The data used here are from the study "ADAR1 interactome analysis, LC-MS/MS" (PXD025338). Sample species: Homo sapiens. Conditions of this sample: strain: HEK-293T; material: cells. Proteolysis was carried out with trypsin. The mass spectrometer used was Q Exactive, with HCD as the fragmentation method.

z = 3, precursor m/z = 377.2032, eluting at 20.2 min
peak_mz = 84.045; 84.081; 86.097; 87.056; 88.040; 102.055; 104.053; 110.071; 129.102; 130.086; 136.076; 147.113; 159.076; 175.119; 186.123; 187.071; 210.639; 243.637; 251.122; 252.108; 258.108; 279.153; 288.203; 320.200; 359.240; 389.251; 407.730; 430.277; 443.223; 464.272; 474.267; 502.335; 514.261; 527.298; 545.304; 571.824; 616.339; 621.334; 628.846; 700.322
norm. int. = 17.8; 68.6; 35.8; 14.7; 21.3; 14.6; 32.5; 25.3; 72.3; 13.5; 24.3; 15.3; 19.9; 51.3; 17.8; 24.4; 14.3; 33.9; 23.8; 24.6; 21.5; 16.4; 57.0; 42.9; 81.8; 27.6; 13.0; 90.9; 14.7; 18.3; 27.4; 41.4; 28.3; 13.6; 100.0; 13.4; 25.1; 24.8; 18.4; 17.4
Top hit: GKQEAADAALR
Confidence: high, 99%
Modifications: none | Calculated mass: 1128.5887 Da | Error: -0.9 ppm | Intensity explained: 57% | Bond coverage: 8 of 10 | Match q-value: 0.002 | Protein: Double-stranded RNA-specific adenosine deaminase (ADAR, P55265) | Observed mass: 1128.588 Da | Specificity: one end was not made by the enzyme | Order not shown by the fragments: G1-K2, Q3-E4
Fragment assignments:
84.045,imm. E-H2O
84.081,imm. K-NH3
86.097,imm. L/I
88.040,imm. D
102.055,imm. E
159.076,int. AD-CO
175.119,y1
186.123,b2
187.071,int. AD
258.108,int. QE
288.203,y2
359.240,y3
430.277,y4
443.223,b4
514.261,b5
527.298,y5-H2O
545.304,y5
616.339,y6
700.322,b7